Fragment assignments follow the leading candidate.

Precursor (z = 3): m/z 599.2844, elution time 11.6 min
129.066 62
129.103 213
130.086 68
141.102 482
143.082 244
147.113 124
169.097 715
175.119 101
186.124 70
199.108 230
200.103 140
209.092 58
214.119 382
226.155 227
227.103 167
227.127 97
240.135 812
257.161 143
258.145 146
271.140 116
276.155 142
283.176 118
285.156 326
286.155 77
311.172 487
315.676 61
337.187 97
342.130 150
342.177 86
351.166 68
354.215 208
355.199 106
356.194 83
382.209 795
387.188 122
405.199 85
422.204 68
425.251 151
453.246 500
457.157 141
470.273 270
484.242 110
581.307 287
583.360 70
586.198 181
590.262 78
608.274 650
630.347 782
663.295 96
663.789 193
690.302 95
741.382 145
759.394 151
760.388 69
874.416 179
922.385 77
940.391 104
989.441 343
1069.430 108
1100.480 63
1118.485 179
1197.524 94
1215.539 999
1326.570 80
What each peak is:
ion	m/z
y1	147.11
y2	276.16
y3	405.20
y5	630.35
y5++	315.68
y6	759.39
y7	874.42
y8	989.44
y9	1118.49
y10	1215.54
y10++	608.27
b2	169.10
b3	240.14
b4	311.17
b5	382.21
b6	453.25
b7	581.31
y1-H2O	129.10
y1-NH3	130.09
y2-H2O	258.15
y3-H2O	387.19
y6-H2O	741.38
y9-H2O	1100.48
y10-H2O	1197.52
y11-NH3	1326.57
y11-H2O++	663.30
y11-NH3++	663.79
a2	141.10
a4	283.18
a5	354.22
a6	425.25
int AA	143.08
int PE-CO	199.11
int AQ	200.10
int PE-H2O	209.09
int AAA	214.12
int PK	226.16
int PE	227.10
int AAQ	271.14
int AAAA	285.16
int EPK-H2O	337.19
int PED	342.13
int AAAQ	342.18
int EPK	355.20
int PEDD	457.16
int EPKE	484.24
int PEDDE	586.20
Proposed peptide: PAAAAAQPEDDEPKEEK
Conf.: 0.99
Bonds covered: 14 of 16
Neutral mass: 1794.831 Da

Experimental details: Proteolysis: trypsin. Fragmentation technique: HCD.